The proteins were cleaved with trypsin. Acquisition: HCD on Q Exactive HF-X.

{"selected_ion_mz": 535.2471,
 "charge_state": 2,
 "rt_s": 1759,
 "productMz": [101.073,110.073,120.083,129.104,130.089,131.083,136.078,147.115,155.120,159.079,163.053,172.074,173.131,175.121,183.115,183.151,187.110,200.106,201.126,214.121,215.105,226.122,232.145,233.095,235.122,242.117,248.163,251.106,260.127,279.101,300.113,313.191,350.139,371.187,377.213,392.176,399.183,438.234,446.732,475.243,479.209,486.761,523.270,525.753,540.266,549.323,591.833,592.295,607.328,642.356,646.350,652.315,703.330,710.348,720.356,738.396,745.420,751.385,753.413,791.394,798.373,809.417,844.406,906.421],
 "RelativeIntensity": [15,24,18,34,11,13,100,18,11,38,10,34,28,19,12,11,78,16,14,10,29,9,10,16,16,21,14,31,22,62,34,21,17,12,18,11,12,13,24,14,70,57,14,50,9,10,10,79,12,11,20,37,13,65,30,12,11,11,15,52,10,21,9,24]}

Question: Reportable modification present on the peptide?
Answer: Reportable modification: yes; carbamidomethylation on C7.

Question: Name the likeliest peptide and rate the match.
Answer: YDAQLSC[+57.0215]GR
Posterior probability: 0.99
Other possibilities: none close

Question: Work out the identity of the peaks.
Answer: 175.121 y1 +R; 232.145 y2 +G; 392.176 y3 +C[+57.0215]; 479.209 y4 +S; 592.295 y5 +L; 720.356 y6 +Q; 791.394 y7 +A; 906.421 y8 +D; 279.101 b2 +YD; 350.139 b3 +A; 703.330 y6-NH3; 251.106 a2; 313.191 internal AQL; 101.073 imm Q; 136.078 imm Y

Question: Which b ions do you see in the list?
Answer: b2 and b3.

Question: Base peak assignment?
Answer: That's imm Y at m/z 136.078, in other words the immonium ion of tyrosine.